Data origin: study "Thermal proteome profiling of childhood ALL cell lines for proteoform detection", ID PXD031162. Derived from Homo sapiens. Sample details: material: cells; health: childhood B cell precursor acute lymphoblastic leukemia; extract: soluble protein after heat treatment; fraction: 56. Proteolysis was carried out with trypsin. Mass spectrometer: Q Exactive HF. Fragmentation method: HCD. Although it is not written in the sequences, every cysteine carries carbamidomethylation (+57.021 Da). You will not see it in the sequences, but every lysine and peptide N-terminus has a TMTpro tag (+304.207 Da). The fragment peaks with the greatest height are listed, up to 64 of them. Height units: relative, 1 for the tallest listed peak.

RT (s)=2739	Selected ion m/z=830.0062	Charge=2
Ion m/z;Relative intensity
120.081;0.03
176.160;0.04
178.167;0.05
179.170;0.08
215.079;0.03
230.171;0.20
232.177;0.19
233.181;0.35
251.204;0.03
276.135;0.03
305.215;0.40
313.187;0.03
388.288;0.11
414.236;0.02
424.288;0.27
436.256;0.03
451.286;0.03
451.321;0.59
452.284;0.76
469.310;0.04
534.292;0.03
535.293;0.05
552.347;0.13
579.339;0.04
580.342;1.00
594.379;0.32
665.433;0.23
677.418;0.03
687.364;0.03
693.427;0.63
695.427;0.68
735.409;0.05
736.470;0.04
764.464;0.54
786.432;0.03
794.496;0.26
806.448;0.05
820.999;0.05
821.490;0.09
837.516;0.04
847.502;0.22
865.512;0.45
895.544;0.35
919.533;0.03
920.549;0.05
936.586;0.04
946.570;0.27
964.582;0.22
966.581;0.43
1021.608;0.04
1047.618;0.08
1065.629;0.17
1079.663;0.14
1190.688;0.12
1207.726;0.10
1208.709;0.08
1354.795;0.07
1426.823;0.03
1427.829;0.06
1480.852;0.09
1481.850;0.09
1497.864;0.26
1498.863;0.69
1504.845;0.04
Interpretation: FQIATVTE(+14.02)K [0.90]
Modified residues: methylation on E8; Theoretical neutral mass: 1657.9900 Da; Source protein: Proteasome subunit beta type-4 (PSMB4, P28070); Location: 232-240; Taxon: Homo sapiens
Fragment ions:
120.081,imm(F)
305.215,tag ion
313.187,internal-QIA
414.236,internal-QIAT
424.288,a1+
451.321,y1+
452.284,b1+
552.347,a2+
580.342,b2+
594.379,y2+
665.433,a3+
677.418,y3-H2O+
693.427,b3+
695.427,y3+
736.470,a4+
764.464,b4+
794.496,y4+
820.999,parent-H2O++
821.490,parent-NH3++
837.516,a5+
847.502,b5-H2O+
865.512,b5+
895.544,y5+
936.586,a6+
946.570,b6-H2O+
964.582,b6+
966.581,y6+
1047.618,b7-H2O+
1065.629,b7+
1079.663,y7+
1207.726,y8+